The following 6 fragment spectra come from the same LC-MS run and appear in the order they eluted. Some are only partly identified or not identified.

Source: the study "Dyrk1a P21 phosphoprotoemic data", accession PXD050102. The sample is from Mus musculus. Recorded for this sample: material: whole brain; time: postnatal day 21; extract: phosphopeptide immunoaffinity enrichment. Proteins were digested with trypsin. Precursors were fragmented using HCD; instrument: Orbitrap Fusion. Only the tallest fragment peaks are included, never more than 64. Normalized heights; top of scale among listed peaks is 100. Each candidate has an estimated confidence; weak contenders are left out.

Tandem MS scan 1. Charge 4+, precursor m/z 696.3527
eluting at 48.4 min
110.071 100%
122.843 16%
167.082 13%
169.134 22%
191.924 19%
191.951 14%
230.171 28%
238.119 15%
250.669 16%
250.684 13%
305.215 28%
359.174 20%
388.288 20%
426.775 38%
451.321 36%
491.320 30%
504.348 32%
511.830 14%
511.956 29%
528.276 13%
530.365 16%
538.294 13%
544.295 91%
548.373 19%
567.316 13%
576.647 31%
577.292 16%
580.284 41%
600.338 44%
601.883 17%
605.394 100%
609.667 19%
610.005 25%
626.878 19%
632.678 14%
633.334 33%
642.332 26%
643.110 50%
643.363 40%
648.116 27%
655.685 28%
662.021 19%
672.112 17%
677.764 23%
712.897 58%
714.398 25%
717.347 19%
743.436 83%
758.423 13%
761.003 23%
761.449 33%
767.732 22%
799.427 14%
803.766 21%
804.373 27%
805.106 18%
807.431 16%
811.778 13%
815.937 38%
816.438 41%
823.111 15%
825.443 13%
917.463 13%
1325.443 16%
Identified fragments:
451.321,y1
605.394,y3
528.276,y7++
426.775,b2++
511.830,b4++
626.878,b6++
491.320,y2-NH3
761.449,y5-H3PO4
110.071,Imm-H
305.215,cleaved tag
Rank 1: (tmtpro)-K(tmtpro)DAVTEGNHS(ph)PVSS(ph)PGK(tmtpro), 0.65; else (tmtpro)-K(tmtpro)DAVTEGNHS(ph)PVS(ph)SPGK(tmtpro), 0.25
Positional isomers that this scan does not fully resolve.

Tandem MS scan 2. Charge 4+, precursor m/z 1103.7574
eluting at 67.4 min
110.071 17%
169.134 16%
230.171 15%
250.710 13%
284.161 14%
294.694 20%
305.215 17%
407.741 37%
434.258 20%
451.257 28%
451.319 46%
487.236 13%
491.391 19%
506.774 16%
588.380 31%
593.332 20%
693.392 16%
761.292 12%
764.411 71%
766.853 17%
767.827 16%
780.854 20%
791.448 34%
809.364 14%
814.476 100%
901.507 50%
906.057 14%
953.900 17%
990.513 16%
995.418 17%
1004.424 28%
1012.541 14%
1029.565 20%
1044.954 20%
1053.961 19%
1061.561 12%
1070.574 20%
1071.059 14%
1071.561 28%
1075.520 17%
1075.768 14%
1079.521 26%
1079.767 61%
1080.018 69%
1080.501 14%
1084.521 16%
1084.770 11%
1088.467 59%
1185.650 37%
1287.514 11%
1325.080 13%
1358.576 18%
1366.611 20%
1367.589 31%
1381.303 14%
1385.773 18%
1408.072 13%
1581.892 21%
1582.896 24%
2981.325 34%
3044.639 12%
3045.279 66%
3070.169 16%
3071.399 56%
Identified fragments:
451.319,y1
588.380,y2
294.694,y2++
814.476,y4
407.741,y4++
901.507,y5
451.257,y5++
1029.565,y6
1185.650,y8
593.332,y8++
1385.773,y10
693.392,y10++
1581.892,y12
791.448,y12++
434.258,b1
764.411,b4
990.513,b6
1366.611,b9
780.854,b11++
809.364,b12++
953.900,b14++
1004.424,b15++
1053.961,b16++
1012.541,y6-NH3
506.774,y6-NH3++
1061.561,y18-NH3++
995.418,b15-H2O++
1044.954,b16-H2O++
1088.467,b17-H3PO4++
284.161,PVS internal
110.071,Imm-H
305.215,cleaved tag
1582.896,y12 isotope
Rank 1: (tmtpro)-ETTQPETC(cam)DGHGC(cam)ETVS(ph)PSNSATPVSLGVQSPEHK(tmtpro), 0.85; else (tmtpro)-ETTQPETC(cam)DGHGC(cam)ET(ph)VSPSNSATPVSLGVQSPEHK(tmtpro), 0.05
Positional isomers that this scan does not fully resolve.

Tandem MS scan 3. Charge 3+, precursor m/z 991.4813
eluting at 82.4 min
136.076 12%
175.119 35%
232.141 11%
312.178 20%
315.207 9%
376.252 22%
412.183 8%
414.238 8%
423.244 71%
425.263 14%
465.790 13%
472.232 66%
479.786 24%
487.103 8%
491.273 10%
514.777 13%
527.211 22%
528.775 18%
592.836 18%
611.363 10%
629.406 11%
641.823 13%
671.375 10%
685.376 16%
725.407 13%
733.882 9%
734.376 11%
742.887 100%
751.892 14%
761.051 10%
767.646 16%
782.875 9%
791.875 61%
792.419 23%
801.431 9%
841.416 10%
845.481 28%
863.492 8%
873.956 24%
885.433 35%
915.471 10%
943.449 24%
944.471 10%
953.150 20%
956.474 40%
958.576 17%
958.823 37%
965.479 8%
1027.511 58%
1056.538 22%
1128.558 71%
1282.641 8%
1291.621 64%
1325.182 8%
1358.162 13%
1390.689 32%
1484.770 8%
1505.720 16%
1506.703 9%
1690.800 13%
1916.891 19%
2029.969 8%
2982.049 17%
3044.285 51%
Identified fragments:
175.119,y1
312.178,y2
425.263,y3
611.363,y5
725.407,y6
885.433,y7
956.474,y8
1027.511,y9
1128.558,y10
1291.621,y11
1390.689,y12
1505.720,y13
1690.800,y15
1916.891,y17
2029.969,y18
943.449,b5
472.232,b5++
1056.538,b6
528.775,b6++
1282.641,b8
641.823,b8++
791.875,b11++
841.416,b12++
629.406,b3-H3PO4
315.207,b3-H3PO4++
845.481,b5-H3PO4
423.244,b5-H3PO4++
479.786,b6-H3PO4++
592.836,b8-H3PO4++
685.376,b10-H3PO4++
1484.770,b11-H3PO4
742.887,b11-H3PO4++
782.875,b11-H2O++
792.419,b12-H3PO4++
873.956,b13-H3PO4++
958.823,precursor-H3PO4+++
412.183,PEGQ internal
414.238,NSVI internal
527.211,PEGQD internal
136.076,Imm-Y
Rank 1: (tmtpro)-RVS(ph)TDLPEGQDVYTAAC(cam)NSVIHR, 0.98

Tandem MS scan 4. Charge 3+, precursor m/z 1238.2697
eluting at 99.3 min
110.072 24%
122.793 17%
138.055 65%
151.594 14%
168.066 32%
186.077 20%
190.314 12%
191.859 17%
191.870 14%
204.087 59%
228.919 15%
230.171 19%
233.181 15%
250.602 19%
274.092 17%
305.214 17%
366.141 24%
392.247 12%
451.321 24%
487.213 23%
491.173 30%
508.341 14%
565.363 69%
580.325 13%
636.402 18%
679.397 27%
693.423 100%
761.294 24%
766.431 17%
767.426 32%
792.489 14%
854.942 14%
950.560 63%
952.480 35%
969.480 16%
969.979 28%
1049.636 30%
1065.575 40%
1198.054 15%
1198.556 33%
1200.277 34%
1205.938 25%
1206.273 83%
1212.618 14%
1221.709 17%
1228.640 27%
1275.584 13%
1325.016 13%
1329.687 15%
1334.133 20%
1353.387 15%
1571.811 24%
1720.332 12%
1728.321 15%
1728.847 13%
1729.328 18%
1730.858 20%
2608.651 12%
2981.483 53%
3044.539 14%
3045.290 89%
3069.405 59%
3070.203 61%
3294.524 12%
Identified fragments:
451.321,y1
508.341,y2
565.363,y3
636.402,y4
693.423,y5
792.489,y6
950.560,y8
1049.636,y9
1221.709,y11
392.247,b1
580.325,b3
679.397,b4
766.431,b5
952.480,b7
1065.575,b8
1228.640,b9
1329.687,b10
1571.811,b12
854.942,b13++
969.480,b15++
110.072,Imm-H
305.214,cleaved tag
969.979,b15++ isotope
Rank 1: (tmtpro)-STSVSGEIYTLEHNDGS(ph)QSDTAVGTVGAGGK(tmtpro), 0.50; else (tmtpro)-STSVSGEIYTLEHNDGSQS(ph)DTAVGTVGAGGK(tmtpro), 0.45
Positional isomers that this scan does not fully resolve.

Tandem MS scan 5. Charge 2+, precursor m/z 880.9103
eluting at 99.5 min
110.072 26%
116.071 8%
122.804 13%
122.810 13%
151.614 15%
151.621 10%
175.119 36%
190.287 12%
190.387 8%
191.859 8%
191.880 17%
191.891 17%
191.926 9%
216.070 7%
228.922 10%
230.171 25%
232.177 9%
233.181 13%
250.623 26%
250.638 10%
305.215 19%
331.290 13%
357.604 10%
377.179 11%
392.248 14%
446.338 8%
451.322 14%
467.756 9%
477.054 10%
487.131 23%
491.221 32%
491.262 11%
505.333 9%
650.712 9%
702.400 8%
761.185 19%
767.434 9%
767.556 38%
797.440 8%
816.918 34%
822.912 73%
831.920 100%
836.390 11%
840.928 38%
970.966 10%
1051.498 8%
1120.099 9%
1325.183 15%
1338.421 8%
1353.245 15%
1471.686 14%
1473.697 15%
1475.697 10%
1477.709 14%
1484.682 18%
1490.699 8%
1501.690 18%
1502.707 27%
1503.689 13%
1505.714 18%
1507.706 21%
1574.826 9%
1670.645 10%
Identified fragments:
175.119,y1
377.179,y3
392.248,b1
505.333,b2
797.440,b4
1471.686,b10
831.920,precursor-H3PO4++
305.215,cleaved tag
Rank 1: (tmtpro)-SLYES(ph)FVSSSDR, 0.75; else (tmtpro)-SLYESFVSS(ph)SDR, 0.10; else (tmtpro)-SLYESFVS(ph)SSDR, 0.10
Positional isomers that this scan does not fully resolve.

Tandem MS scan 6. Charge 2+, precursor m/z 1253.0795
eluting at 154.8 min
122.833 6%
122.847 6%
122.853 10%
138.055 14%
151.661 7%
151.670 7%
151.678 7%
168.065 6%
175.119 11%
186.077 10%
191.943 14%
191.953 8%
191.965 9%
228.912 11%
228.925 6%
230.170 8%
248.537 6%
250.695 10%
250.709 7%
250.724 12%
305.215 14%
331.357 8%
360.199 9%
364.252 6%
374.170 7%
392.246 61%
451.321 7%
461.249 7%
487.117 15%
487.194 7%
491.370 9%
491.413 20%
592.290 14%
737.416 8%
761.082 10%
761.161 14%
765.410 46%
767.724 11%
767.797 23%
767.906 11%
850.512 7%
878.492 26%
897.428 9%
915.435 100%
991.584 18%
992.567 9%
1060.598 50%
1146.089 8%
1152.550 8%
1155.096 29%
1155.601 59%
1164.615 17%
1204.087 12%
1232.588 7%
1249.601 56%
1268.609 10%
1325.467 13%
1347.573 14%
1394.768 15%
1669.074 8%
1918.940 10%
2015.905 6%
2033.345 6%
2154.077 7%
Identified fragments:
175.119,y1
360.199,y3
461.249,y4
592.290,y5
915.435,y8
1347.573,y12
392.246,b1
765.410,b4
878.492,b5
991.584,b6
897.428,y8-H2O
1152.550,y11-H3PO4
1249.601,y12-H3PO4
2015.905,y18-H3PO4
1060.598,b7-H3PO4
364.252,a1
737.416,a4
1204.087,precursor-H3PO4++
374.170,PFE internal
305.215,cleaved tag
Rank 1: (tmtpro)-SPFEIIS(ph)PPAS(ph)PPEMTGQR, 0.99